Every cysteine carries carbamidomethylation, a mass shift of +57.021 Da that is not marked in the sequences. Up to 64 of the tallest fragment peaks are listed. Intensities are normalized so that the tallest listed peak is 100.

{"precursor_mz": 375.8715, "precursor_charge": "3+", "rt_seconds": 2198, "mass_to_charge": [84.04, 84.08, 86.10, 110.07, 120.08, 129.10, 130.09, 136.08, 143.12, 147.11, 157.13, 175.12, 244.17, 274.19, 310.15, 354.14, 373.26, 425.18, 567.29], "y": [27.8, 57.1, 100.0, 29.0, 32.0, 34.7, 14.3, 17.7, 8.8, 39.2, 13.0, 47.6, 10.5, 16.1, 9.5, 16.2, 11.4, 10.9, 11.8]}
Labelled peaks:
175.12 y1 +R
274.19 y2 +V
373.26 y3 +V
354.14 b3 +DTH
425.18 b4 +A
310.15 int(THA)
84.04 immonium Q-NH3
86.10 immonium L/I
110.07 immonium H
Best hit: DTHALSQVVR
Chance of being right: 0.99
Elemental formula: C47H80N16O16
Calculated mass: 1124.5938 Da
Mass error: -1.0 ppm
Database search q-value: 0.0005
Neutral mass: 1124.593 Da
Order taken from the database: D1-H3, L5-Q7

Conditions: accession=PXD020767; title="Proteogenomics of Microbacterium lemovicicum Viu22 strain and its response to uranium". Material from Microbacterium sp. LEw-1055 was analysed. Recorded for this sample: strain: Viu22. Digestion enzyme: trypsin. The mass spectrometer was Q Exactive HF.